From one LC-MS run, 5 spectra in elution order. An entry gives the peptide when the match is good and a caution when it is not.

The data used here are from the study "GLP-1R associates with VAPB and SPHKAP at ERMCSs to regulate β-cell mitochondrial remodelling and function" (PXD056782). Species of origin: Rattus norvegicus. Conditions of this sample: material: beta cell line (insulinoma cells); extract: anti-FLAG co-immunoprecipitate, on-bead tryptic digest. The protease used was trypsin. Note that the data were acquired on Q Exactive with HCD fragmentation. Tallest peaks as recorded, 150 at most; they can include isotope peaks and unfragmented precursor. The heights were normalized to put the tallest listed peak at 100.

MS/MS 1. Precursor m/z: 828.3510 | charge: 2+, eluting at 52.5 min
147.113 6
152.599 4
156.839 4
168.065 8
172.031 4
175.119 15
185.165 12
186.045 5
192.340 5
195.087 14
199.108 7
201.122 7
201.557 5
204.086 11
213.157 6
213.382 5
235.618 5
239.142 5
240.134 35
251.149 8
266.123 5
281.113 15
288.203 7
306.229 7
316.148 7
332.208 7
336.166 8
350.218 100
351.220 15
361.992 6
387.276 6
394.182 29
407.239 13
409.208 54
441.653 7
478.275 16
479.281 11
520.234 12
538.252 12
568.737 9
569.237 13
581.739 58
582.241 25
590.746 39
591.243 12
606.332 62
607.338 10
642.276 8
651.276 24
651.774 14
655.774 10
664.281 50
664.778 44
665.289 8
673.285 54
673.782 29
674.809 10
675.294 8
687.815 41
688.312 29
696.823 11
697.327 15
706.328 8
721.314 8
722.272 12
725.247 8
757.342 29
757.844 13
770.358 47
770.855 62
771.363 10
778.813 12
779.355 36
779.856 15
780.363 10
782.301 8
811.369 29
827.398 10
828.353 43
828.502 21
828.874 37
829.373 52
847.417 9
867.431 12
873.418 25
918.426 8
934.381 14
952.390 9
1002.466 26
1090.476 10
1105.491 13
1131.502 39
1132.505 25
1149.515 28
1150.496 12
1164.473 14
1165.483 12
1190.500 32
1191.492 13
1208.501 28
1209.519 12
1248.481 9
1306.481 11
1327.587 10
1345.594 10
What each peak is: a2 at 185.165, b2 at 213.157, int. HGA at 266.123, y2 at 281.113, b3-H2O at 332.208, b3 at 350.218, b3+i at 351.220, int. HGAQ at 394.182, b4 at 407.239, y3 at 409.208, b5 at 478.275, y4-H2O at 520.234, y4 at 538.252, b6 at 606.332, b6+i at 607.338, y12-H3PO4²⁺ at 673.285, y12-H3PO4²⁺+i at 673.782, b13-H3PO4²⁺ at 696.823, b13-H3PO4²⁺+i at 697.327, y12²⁺ at 722.272, y13²⁺ at 778.813, p-H3PO4²⁺ at 779.355, p-H3PO4²⁺+i at 779.856, p-H3PO4²⁺+2i at 780.363, p²⁺ at 828.353, y8-H3PO4 at 952.390, b11-H3PO4 at 1149.515, y11-H3PO4 at 1208.501, y11 at 1306.481
Call: VLHGAQTS[Phospho]DEEKDF (confidence 60%); else VLHGAQT[Phospho]SDEEKDF (confidence 35%)
Neutral mass: 1654.687 Da

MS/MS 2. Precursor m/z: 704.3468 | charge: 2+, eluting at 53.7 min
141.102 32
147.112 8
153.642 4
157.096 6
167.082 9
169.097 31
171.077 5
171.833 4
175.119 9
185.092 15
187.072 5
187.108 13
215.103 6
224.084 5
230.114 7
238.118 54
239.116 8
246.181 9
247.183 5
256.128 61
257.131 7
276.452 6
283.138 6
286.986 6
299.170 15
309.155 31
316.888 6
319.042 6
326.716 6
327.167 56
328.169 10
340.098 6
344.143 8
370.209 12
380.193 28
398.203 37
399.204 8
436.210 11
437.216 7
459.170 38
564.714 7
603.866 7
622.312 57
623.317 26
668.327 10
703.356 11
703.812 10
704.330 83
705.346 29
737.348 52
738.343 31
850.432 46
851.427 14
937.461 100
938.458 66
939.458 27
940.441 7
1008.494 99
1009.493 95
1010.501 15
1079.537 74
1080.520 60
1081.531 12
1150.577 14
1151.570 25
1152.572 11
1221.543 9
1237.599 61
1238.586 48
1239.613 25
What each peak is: a2 at 141.102, int. PS-CO at 157.096, int. PS-H2O at 167.082, b2 at 169.097, y1 at 175.119, int. PS at 185.092, int. SV at 187.108, int. SAA at 230.114, b3-H2O at 238.118, b3 at 256.128, b3+i at 257.131, a4 at 299.170, b4-H2O at 309.155, b4 at 327.167, b4+i at 328.169, a5 at 370.209, b5-H2O at 380.193, b5 at 398.203, b5+i at 399.204, y4 at 436.210, y4+i at 437.216, y6 at 622.312, y6+i at 623.317, y7 at 737.348, y8 at 850.432, y9 at 937.461, y9+i at 938.458, y9+2i at 939.458, y10 at 1008.494, y10+i at 1009.493, y10+2i at 1010.501, y11 at 1079.537, y12 at 1150.577, y12+i at 1151.570, y12+2i at 1152.572, y13 at 1237.599
Call: APSAAASLDSVSSSR with an M+2 precursor (confidence 90%)
Modifications: none
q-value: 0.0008
Neutral mass: 1406.679 Da (M+2 peak)

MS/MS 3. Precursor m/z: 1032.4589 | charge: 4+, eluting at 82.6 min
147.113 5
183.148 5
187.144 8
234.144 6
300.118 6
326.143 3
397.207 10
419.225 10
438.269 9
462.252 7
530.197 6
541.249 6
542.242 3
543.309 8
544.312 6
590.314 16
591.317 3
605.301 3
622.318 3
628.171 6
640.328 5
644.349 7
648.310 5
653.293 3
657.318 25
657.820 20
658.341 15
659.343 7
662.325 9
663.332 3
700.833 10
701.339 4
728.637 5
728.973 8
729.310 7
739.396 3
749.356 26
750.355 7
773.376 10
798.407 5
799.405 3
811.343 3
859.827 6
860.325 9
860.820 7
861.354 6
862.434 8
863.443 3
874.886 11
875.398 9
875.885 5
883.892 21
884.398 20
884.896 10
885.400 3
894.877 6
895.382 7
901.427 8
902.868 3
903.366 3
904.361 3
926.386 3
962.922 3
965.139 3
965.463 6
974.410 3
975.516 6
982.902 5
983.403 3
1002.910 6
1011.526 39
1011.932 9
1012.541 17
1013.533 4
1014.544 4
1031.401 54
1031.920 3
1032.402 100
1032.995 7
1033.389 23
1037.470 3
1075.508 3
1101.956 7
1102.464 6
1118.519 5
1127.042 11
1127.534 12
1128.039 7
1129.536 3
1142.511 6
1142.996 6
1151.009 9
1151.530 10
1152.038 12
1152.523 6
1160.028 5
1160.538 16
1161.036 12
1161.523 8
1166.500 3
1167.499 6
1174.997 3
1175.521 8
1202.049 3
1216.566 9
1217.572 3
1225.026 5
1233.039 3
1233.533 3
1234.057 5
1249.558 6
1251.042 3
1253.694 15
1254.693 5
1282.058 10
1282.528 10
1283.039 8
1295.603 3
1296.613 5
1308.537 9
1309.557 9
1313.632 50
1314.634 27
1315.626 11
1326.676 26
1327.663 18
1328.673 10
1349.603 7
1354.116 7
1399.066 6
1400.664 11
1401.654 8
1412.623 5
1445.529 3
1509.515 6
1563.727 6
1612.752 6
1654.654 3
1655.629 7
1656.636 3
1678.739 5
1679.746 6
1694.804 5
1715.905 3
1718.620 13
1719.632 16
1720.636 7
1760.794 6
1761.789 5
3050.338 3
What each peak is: y1 at 147.113, int. PSD at 300.118, b15³⁺ at 541.249, int. PTEVD at 542.242, b5-NH3 at 628.171, y6-H2O at 640.328, y12-H2O²⁺ at 648.310, y12²⁺ at 657.318, y12²⁺+i at 657.820, y6 at 658.341, y6+i at 659.343, y13²⁺ at 700.833, y13²⁺+i at 701.339, y7 at 773.376, y8 at 901.427, b18-H2O²⁺ at 974.410, b19²⁺ at 1011.932, b12-H3PO4 at 1160.538, y33³⁺ at 1161.523, b22-H2O²⁺ at 1166.500, b22²⁺ at 1175.521, y11 at 1216.566, y11+i at 1217.572, b23²⁺ at 1225.026, y12-H2O at 1295.603, y12-NH3 at 1296.613, y12 at 1313.632, y12+i at 1314.634, b26-NH3²⁺ at 1399.066, y13 at 1400.664, y14 at 1563.727, y15 at 1678.739, y15+i at 1679.746, y16-NH3 at 1760.794, y16-NH3+i at 1761.789
Call: QS[Phospho]PDHPTVGAGMLHITENGPTEVDYSPSDIQDSSLSHK (confidence 70%); else none of these (confidence 30%)
Neutral mass: 4125.806 Da

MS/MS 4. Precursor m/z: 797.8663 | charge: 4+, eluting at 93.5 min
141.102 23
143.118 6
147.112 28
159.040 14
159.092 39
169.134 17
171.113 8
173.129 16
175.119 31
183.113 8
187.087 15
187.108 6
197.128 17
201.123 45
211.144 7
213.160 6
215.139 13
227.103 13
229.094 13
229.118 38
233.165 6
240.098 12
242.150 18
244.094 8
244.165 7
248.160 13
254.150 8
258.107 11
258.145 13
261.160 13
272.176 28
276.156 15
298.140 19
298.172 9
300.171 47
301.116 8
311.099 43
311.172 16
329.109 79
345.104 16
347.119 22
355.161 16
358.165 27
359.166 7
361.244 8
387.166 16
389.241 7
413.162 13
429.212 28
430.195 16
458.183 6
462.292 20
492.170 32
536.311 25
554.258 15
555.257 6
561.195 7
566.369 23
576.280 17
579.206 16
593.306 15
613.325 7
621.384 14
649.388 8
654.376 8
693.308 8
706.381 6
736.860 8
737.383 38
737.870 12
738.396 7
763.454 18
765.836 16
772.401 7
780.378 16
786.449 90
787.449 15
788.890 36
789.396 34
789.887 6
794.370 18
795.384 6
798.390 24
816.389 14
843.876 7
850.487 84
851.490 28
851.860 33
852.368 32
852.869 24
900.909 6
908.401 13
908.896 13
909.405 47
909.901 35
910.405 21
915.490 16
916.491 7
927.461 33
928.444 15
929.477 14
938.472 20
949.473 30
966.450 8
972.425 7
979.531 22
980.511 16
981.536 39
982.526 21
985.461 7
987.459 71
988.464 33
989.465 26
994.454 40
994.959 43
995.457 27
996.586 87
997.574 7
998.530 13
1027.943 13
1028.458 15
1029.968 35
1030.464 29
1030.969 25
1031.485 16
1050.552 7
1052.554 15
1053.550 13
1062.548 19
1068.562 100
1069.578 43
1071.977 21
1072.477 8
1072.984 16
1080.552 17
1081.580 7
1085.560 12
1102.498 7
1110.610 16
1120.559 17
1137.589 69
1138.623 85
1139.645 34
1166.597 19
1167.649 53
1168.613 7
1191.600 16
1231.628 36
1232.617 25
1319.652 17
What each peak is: y1 at 147.112, imm(W) at 159.092, y2-H2O at 258.145, a2 at 272.176, y2 at 276.156, b2 at 300.171, y3 at 389.241, b3 at 429.212, y4 at 536.311, b4 at 576.280, y5 at 649.388, y12²⁺ at 736.860, b6 at 772.401, y6 at 786.449, y6+i at 787.449, y13²⁺ at 794.370, y15²⁺ at 909.405, y15²⁺+i at 909.901, y15²⁺+2i at 910.405, y7 at 915.490, y7+i at 916.491, y17-H2O²⁺ at 985.461, y17²⁺ at 994.454, y17²⁺+i at 994.959, y17²⁺+2i at 995.457, y18²⁺ at 1029.968, y18²⁺+i at 1030.464, y18²⁺+2i at 1030.969, y8 at 1052.554, y8+i at 1053.550
Call: LWEFPVN[Deamidated]NEAGLDDDGSEFHEHIFLEK (confidence 45%); else LWEFPVNN[Deamidated]EAGLDDDGSEFHEHIFLEK (confidence 40%); else none of these (confidence 15%)
Neutral mass: 3187.436 Da

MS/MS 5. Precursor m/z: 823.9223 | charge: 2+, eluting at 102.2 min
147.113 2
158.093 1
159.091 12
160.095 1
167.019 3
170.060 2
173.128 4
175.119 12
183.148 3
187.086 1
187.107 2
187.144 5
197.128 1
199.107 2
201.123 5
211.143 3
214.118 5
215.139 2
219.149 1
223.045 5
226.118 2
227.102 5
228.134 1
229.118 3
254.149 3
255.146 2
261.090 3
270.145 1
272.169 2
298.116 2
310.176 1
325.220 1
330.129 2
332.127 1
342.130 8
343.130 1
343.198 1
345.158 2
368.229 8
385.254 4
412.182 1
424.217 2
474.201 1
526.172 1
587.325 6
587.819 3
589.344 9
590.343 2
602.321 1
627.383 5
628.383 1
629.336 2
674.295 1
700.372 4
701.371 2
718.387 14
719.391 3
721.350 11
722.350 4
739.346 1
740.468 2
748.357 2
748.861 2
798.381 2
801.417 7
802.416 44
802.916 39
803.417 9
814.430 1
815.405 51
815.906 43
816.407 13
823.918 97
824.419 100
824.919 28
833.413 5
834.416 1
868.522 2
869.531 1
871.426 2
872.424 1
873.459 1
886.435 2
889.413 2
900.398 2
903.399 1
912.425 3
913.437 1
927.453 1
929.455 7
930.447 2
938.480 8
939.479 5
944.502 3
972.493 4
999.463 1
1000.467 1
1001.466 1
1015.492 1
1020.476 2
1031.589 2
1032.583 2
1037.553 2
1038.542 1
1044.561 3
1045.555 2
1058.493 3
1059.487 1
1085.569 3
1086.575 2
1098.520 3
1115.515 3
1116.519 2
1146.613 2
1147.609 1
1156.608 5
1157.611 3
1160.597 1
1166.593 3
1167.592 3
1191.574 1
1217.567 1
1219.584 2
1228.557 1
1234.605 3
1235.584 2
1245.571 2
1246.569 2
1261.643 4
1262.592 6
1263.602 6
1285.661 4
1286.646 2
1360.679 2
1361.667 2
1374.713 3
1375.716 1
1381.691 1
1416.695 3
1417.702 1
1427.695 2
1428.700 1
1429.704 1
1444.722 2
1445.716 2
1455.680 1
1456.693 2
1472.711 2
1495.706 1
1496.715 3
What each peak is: y1-NH3 at 158.093, y1 at 175.119, int. PI-CO at 183.148, int. PI at 211.143, b2 at 214.118, int. ME at 261.090, int. MEA at 332.127, b3 at 345.158, y3-NH3 at 368.229, y3 at 385.254, b4 at 474.201, y10²⁺ at 587.325, y5 at 589.344, y5+i at 590.343, y6-H2O at 700.372, y6-H2O+i at 701.371, y6 at 718.387, y6+i at 719.391, b7 at 814.430, p-NH3²⁺ at 815.405, p-NH3²⁺+i at 815.906, p-NH3²⁺+2i at 816.407, p²⁺ at 823.918, p²⁺+i at 824.419, p²⁺+2i at 824.919, y7 at 833.413, y7+i at 834.416, b8-NH3 at 912.425, b8 at 929.455, y8-NH3 at 972.493, b9 at 1058.493, b9+i at 1059.487, y9-NH3 at 1085.569, y9-NH3+i at 1086.575, b10 at 1115.515, b10+i at 1116.519, y10-NH3 at 1156.608, y10-NH3+i at 1157.611, b11 at 1262.592, b11+i at 1263.602, y11-NH3 at 1285.661, y12-NH3 at 1416.695, y12-NH3+i at 1417.702, a13 at 1444.722, a13+i at 1445.716, b13-NH3 at 1455.680, b13 at 1472.711
Call: [Carbamyl]-AVMEALRDEGFPIR (confidence 75%); else none of these (confidence 25%)
Neutral mass: 1645.830 Da